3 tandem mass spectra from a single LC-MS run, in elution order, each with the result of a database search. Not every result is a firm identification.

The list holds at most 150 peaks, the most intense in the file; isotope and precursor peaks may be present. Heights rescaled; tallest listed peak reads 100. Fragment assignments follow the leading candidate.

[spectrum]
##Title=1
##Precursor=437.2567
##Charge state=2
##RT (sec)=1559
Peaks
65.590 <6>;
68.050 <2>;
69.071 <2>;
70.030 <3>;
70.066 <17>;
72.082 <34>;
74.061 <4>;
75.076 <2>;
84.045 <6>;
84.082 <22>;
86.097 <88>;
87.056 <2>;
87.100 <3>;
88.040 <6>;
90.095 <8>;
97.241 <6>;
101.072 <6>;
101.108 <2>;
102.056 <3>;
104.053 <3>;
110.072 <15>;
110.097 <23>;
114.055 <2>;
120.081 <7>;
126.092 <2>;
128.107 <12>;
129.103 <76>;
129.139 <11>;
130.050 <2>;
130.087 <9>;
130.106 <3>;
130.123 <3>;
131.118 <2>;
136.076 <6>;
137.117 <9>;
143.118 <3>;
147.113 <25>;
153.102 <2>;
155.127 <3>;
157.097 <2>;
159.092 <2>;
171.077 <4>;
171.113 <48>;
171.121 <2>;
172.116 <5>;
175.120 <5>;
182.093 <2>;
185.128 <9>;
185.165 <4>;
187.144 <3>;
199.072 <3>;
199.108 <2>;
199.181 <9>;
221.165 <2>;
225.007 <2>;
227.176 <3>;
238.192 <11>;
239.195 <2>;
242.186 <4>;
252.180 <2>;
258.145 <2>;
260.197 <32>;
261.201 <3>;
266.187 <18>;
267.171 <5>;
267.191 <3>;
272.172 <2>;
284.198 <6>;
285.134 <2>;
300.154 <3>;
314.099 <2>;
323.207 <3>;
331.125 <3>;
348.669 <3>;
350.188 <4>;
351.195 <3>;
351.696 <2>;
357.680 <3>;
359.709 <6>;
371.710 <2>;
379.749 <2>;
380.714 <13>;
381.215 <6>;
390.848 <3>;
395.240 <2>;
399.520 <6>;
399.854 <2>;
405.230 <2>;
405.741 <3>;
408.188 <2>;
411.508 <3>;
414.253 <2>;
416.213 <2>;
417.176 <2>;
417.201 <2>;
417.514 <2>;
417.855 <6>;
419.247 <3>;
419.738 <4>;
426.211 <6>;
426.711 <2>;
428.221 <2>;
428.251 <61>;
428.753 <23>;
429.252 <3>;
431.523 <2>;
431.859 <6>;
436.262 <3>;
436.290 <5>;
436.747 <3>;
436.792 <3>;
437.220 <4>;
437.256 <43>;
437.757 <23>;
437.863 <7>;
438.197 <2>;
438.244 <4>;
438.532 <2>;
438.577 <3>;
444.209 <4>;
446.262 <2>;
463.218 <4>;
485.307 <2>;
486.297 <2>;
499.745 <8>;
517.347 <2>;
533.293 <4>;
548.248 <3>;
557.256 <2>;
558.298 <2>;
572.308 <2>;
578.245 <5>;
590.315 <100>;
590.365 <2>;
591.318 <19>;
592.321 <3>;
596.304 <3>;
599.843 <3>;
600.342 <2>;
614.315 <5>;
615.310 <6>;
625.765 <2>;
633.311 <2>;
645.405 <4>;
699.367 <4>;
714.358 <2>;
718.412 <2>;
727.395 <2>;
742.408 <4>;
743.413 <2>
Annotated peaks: Imm-E-H2O at 84.045, Imm-K-NH3 at 84.082, Imm-L/I at 86.097, Imm-L/I isotope at 87.100, Imm-K at 101.108, Imm-E at 102.056, a1 at 128.107, y1-H2O at 129.103, y1-NH3 at 130.087, y1 at 147.113, y2-H2O at 242.186, y5-H2O²⁺ at 258.145, y2 at 260.197, y2 isotope at 261.201, b2-H2O at 266.187, b2-NH3 at 267.171, b2-H2O isotope at 267.191, b2 at 284.198, internal GEL at 300.154, b3-H2O at 323.207, internal GSGE at 331.125, y7²⁺ at 359.709, b4 at 428.251, b4 isotope at 429.252, prec²⁺ at 437.256, prec²⁺ isotope at 437.757, y4 at 446.262, y5 at 533.293, y6-H2O at 572.308, y6 at 590.315, y6 isotope at 591.318, y6 2nd isotope at 592.321, b6-H2O at 596.304, b6 at 614.315, y7 at 718.412, b7 at 727.395
Leading candidate: [Acetyl]-LKGSGELK - high
Elemental formula: C38H68N10O13
Matched intensity: 53%
Cleavages seen: 6 of 7
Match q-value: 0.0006
Neutral mass: 872.499 Da
Order not fixed by the main ion series: G5-E6

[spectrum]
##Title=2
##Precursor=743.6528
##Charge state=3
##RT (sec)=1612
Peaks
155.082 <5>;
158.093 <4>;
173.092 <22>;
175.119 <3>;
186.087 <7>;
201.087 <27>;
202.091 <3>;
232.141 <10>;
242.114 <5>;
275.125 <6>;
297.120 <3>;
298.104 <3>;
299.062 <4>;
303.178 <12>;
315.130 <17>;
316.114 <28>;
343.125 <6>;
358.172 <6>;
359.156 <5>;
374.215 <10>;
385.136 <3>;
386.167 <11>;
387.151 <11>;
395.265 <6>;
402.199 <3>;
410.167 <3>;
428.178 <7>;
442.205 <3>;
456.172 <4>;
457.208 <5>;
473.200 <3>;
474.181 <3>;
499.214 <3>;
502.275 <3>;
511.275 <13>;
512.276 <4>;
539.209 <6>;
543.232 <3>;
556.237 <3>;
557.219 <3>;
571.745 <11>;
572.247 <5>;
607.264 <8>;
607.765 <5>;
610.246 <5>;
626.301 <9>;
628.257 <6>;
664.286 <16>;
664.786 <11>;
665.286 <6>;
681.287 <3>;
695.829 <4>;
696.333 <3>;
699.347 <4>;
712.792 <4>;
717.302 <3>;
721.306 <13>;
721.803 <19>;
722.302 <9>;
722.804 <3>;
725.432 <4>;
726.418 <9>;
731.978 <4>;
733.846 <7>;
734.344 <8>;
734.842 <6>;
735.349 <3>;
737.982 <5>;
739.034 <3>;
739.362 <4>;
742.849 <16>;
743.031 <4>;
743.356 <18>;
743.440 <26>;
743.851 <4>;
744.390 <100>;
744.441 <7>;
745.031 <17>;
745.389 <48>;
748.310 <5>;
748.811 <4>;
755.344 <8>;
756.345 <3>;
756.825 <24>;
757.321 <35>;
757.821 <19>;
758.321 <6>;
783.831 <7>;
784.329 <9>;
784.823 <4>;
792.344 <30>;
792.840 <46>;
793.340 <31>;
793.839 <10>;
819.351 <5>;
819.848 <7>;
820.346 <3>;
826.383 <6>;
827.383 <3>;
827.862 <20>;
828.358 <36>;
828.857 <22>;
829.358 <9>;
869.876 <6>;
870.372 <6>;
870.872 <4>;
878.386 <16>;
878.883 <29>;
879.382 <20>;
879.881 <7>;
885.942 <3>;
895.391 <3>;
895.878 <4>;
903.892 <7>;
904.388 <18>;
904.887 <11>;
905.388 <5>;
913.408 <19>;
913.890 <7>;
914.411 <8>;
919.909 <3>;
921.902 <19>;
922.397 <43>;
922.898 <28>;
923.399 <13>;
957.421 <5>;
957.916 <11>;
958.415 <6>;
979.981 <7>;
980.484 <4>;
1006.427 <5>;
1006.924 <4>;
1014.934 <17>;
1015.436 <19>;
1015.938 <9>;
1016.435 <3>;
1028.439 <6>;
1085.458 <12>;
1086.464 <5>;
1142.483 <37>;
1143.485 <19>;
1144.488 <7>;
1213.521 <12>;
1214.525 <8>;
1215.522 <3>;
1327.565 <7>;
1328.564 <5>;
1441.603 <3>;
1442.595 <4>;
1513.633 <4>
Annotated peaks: y1-NH3 at 158.093, a2 at 173.092, y1 at 175.119, internal AN at 186.087, b2 at 201.087, b2 isotope at 202.091, y2 at 232.141, b3-H2O at 298.104, y3 at 303.178, b3 at 316.114, a4 at 359.156, y4 at 374.215, b4 at 387.151, b5-H2O at 456.172, y9²⁺ at 457.208, b5 at 474.181, y5 at 511.275, y5 isotope at 512.276, y11²⁺ at 543.232, b6-H2O at 557.219, y12²⁺ at 571.745, y12²⁺ isotope at 572.247, y13²⁺ at 607.264, y13²⁺ isotope at 607.765, y6 at 626.301, b7-H2O at 628.257, y14²⁺ at 664.286, y14²⁺ isotope at 664.786, y14²⁺ 2nd isotope at 665.286, y15-NH3²⁺ at 712.792, b8 at 717.302, y15²⁺ at 721.306, y15²⁺ isotope at 721.803, y15²⁺ 2nd isotope at 722.302, y15²⁺ 3rd isotope at 722.804, prec-NH3³⁺ at 737.982, y16-NH3²⁺ at 748.310, y16-NH3²⁺ isotope at 748.811, y7 at 755.344, y7 isotope at 756.345, y16²⁺ at 756.825, y16²⁺ isotope at 757.321, y16²⁺ 2nd isotope at 757.821, y16²⁺ 3rd isotope at 758.321, y17-NH3²⁺ at 783.831, y17-NH3²⁺ isotope at 784.329, y17²⁺ at 792.344, y17²⁺ isotope at 792.840, y17²⁺ 2nd isotope at 793.340, y17²⁺ 3rd isotope at 793.839, y18-NH3²⁺ at 819.351, y18-NH3²⁺ isotope at 819.848, y18-NH3²⁺ 2nd isotope at 820.346, y8 at 826.383, y8 isotope at 827.383, y18²⁺ at 827.862, y18²⁺ isotope at 828.358, y18²⁺ 2nd isotope at 828.857, y18²⁺ 3rd isotope at 829.358, y19-NH3²⁺ at 869.876, y19-NH3²⁺ isotope at 870.372, y19-NH3²⁺ 2nd isotope at 870.872, y19²⁺ at 878.386, y19²⁺ isotope at 878.883, y19²⁺ 2nd isotope at 879.382, y19²⁺ 3rd isotope at 879.881, y9 at 913.408, y9 isotope at 914.411, y20²⁺ at 921.902, y21²⁺ at 957.421, y21²⁺ isotope at 957.916, y21²⁺ 2nd isotope at 958.415, y22-NH3²⁺ at 1006.427, y22-NH3²⁺ isotope at 1006.924, y22²⁺ at 1014.934, y22²⁺ isotope at 1015.436, y22²⁺ 2nd isotope at 1015.938, y22²⁺ 3rd isotope at 1016.435, y10 at 1028.439, y11 at 1085.458, y11 isotope at 1086.464, y12 at 1142.483, y12 isotope at 1143.485, y12 2nd isotope at 1144.488, y13 at 1213.521, y13 isotope at 1214.525, y13 2nd isotope at 1215.522, y14 at 1327.565, y14 isotope at 1328.564, y15 at 1441.603, y15 isotope at 1442.595
Leading candidate: AEN[Deamidated]ASTAAANNAGGDSAEDHAAGR - moderate
Neutral mass: 2227.937 Da

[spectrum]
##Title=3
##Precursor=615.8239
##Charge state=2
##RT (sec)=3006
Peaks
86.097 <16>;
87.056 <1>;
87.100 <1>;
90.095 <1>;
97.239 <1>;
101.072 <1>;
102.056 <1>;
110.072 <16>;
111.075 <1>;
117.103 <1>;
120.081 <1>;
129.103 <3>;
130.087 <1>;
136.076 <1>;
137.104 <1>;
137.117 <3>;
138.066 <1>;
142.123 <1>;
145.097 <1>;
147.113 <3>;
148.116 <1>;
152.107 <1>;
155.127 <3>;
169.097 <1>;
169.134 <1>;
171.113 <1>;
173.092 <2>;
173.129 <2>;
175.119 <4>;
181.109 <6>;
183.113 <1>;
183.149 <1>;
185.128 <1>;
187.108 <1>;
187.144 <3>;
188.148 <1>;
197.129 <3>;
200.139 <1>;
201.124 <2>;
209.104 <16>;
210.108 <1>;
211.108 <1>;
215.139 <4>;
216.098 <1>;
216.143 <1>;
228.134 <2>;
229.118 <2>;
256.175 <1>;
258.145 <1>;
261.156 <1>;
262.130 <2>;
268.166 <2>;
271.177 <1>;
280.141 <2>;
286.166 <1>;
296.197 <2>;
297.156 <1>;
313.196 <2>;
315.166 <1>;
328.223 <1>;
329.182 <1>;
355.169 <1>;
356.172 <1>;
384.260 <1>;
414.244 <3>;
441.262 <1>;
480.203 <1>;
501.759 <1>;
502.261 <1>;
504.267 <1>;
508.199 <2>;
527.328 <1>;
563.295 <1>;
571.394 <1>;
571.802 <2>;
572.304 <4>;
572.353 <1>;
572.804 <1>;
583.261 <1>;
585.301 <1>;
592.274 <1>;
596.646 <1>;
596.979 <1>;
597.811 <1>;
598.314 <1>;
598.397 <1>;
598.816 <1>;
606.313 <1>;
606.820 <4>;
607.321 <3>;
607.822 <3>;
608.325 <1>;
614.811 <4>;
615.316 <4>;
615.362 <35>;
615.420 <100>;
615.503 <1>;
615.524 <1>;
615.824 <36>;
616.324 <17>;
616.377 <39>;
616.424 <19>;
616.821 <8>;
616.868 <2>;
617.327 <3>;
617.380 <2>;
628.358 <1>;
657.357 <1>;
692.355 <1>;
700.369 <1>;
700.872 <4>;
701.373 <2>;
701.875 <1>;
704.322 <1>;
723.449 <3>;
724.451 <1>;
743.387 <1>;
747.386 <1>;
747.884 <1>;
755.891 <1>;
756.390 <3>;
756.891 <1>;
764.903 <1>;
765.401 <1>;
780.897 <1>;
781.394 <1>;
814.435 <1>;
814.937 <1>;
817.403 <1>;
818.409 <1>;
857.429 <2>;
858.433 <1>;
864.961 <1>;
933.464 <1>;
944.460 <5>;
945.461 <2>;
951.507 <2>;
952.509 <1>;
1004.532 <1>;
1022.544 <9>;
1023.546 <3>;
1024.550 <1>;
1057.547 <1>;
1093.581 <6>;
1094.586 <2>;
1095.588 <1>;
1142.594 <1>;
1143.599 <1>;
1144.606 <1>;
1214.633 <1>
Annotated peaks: Imm-L/I at 86.097, Imm-L/I isotope at 87.100, Imm-H at 110.072, Imm-H isotope at 111.075, y1-H2O at 137.117, y1 at 155.127, internal PV-CO at 169.134, a2 at 181.109, internal LT-CO at 187.144, internal LT-CO isotope at 188.148, internal PV at 197.129, b2 at 209.104, b2 isotope at 210.108, internal LT at 215.139, internal LT isotope at 216.143, y2 at 256.175, b3-H2O at 262.130, b3 at 280.141, y3 at 313.196, y4 at 414.244, a4 at 480.203, b4 at 508.199, y5 at 527.328, prec-H2O²⁺ at 606.820, prec-H2O²⁺ isotope at 607.321, prec-H2O²⁺ 2nd isotope at 607.822, prec-H2O²⁺ 3rd isotope at 608.325, prec²⁺ at 615.824, prec²⁺ isotope at 616.324, prec²⁺ 2nd isotope at 616.821, prec²⁺ 3rd isotope at 617.327, b6 at 704.322, y7 at 723.449, y7 isotope at 724.451, b7 at 817.403, b7 isotope at 818.409, y8 at 951.507, y8 isotope at 952.509, y9-H2O at 1004.532, y9 at 1022.544, y9 isotope at 1023.546, y9 2nd isotope at 1024.550, y10 at 1093.581, y10 isotope at 1094.586, y10 2nd isotope at 1095.588
Leading candidate: HAAC[Nethylmaleimide]PVLTGTK[Label:13C(6)15N(2)] - very high
Elemental formula: C47[13C]6H87N13[15N]2O16S
Matched intensity: 38%
Cleavages seen: 9 of 10
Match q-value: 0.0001
Neutral mass: 1229.633 Da
Order not fixed by the main ion series: P5-V6

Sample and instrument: Sample from Drosophila melanogaster. Experimental condition: strain: S2R+; material: cells; silac mix: Hakai knockdown (heavy) vs lacZ control knockdown (light), forward. Proteolysis was carried out with trypsin. Data were collected with HCD fragmentation on Q Exactive Plus.